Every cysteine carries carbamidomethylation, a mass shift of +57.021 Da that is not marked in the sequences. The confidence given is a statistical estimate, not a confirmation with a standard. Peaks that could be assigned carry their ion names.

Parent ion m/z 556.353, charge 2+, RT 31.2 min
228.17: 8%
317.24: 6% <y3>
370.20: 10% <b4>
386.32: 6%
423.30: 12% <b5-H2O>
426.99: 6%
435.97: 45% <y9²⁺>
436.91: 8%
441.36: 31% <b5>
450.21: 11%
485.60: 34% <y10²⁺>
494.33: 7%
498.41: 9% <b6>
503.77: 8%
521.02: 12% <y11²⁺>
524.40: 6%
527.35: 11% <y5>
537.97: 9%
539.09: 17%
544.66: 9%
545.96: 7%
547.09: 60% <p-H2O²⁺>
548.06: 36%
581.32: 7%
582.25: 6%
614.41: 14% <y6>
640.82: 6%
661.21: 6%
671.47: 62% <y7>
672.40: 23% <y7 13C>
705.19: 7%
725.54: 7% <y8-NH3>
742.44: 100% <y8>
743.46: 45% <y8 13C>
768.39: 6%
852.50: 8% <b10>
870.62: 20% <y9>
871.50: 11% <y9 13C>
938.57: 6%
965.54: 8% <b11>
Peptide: AAVKAGSPLGLK
Assignment confidence: 0.99
Competing matches: none in contention
Modifications: none | Chemical formula: C50H90N14O14 | Matched intensity: 74% | Bond coverage: 10 of 11 | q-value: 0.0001 | Order not shown by the fragments: P8-L9

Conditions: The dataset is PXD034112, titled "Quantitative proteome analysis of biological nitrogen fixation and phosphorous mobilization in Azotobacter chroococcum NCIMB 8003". The sample: organism: Azotobacter chroococcum; strain: NCIMB 8003; material: cells. Enzyme: trypsin. Recorded with CID fragmentation (instrument: Orbitrap Fusion). Low-resolution MS/MS; allow 0.5 m/z on fragment masses.